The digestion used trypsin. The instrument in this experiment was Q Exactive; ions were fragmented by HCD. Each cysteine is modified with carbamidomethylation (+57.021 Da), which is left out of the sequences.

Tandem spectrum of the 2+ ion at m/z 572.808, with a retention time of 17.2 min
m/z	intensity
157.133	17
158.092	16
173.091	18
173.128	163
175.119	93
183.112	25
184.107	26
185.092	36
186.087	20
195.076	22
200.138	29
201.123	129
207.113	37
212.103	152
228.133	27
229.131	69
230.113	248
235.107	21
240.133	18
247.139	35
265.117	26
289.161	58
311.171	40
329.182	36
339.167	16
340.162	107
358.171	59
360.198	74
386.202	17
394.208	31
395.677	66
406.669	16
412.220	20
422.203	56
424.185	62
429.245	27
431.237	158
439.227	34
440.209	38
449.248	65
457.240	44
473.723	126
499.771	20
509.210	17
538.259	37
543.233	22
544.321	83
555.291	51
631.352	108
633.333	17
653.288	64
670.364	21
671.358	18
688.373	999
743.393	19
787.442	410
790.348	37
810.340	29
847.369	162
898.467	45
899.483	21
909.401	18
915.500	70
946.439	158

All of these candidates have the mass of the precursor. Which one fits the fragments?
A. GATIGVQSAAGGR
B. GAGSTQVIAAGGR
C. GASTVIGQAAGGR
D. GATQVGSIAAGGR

D, i.e. GATQVGSIAAGGR. Tally of matched b and y ions: 6 for A, 6 for B, 4 for C and 12 for D.

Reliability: almost certain, 99%
Matched peaks:
- y8, 688.373
- y9, 787.442
- b3, 230.113
- int(SI-CO), 173.128
- y5, 431.237
- b3-H2O, 212.103
- int(SI), 201.123
- y7, 631.352
- b4-H2O, 340.162
- y1, 175.119
- y6, 544.321
- y4, 360.198
- y10, 915.500
- y10-H2O++, 449.248
- b4, 358.171
- y3, 289.161
- y10-NH3, 898.467
- b5, 457.240
- int(TQV-H2O), 311.171
- b5-NH3, 440.209
- int(TQV), 329.182
- b5-H2O, 439.227
- int(QV-CO), 200.138
- a5, 429.245
- int(QV), 228.133
- int(SI-H2O), 183.112
- y8-H2O, 670.364
- y11-H2O++, 499.771
- int(AGG), 186.087
- int(AT), 173.091
- int(TQVG), 386.202
- y1-NH3, 158.092